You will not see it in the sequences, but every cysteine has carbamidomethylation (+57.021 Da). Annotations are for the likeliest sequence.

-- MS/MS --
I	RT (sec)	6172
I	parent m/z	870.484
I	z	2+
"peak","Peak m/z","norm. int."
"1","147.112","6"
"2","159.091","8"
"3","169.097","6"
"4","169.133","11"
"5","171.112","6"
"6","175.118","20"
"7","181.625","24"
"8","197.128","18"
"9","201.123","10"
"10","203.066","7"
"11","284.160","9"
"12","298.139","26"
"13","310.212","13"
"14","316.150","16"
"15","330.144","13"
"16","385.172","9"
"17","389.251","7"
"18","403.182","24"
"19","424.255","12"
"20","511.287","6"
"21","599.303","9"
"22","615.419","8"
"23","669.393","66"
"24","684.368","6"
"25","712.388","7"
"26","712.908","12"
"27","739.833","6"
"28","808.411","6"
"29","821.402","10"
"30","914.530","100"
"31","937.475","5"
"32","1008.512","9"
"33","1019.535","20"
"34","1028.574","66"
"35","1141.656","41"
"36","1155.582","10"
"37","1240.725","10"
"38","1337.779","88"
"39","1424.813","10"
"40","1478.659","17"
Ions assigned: {"169.133": "int(PV-CO)", "175.118": "y1", "197.128": "int(PV)", "201.123": "int(SL)", "203.066": "b2", "284.160": "int(SPV)", "298.139": "b3-H2O", "310.212": "int(PVL)", "316.150": "b3", "385.172": "b4-H2O", "389.251": "y3", "403.182": "b4", "424.255": "int(PVLN)", "599.303": "b6", "615.419": "y5", "669.393": "y12++", "712.388": "b7", "712.908": "y13++", "914.530": "y8", "1028.574": "y9", "1141.656": "y10", "1240.725": "y11", "1337.779": "y12", "1424.813": "y13"}
Best hit: DSLSPVLNPSDLILTR
Match probability: 0.99
Mods: none | Matched intensity: 79% | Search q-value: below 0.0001 | Source protein: GPN-loop GTPase (Gpn1, G3GW97) | Residues: 311-326 | Protein's organism: Cricetulus griseus

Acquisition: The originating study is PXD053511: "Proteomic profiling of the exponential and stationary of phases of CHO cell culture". The material is from Cricetulus griseus. Recorded for this sample: strain: CHO-K1GS (non-antibody producing); material: cell pellet; medium: CD FortiCHO with 4 mM L-glutamine; treatment: cycloheximide before harvest; dose: 100 µg/ml for 5 min; time: 96 h (exponential phase). The proteins underwent trypsin digestion. Setup: Orbitrap Eclipse, HCD.